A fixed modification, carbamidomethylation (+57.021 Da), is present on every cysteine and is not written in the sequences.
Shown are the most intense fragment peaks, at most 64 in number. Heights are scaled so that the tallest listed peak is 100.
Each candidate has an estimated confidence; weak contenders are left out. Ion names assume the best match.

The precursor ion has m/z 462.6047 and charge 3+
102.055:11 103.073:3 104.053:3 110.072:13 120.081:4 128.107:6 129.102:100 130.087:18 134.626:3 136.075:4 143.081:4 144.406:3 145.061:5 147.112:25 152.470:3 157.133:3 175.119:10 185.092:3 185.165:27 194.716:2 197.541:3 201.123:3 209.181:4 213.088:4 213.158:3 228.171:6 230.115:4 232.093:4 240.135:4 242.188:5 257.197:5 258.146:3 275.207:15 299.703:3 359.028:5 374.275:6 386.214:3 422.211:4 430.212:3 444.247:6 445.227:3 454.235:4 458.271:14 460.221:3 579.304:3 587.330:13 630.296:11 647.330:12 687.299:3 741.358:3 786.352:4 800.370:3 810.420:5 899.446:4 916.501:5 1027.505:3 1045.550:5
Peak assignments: y1 at 147.11, y2 at 275.21, y3 at 374.28, y8 at 916.50, y9 at 1045.55, y10++ at 587.33, b2 at 213.16, b8 at 899.45, y1-H2O at 129.10, y1-NH3 at 130.09, y2-H2O at 257.20, y5-H2O++ at 299.70, a2 at 185.17, Imm-E at 102.06
Shortlist:
* VLKEEGNELVKK (prob. 99%)
Monoisotopic mass: 1384.7926 Da
Matched intensity: 55%
Backbone bonds with an ion: 7 of 11
Taxon: Homo sapiens
Neutral mass: 1384.792 Da
Residues whose order the peaks leave open: V1-L2, E5-E8

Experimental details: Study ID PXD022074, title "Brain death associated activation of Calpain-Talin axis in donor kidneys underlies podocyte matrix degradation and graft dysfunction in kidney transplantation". Sample origin: Homo sapiens. Conditions of this sample: run type: fraction series; material: kidney cortex biopsy, pooled; fraction: gel slice 16. The sample was digested using trypsin. The measurements were made on Q Exactive HF.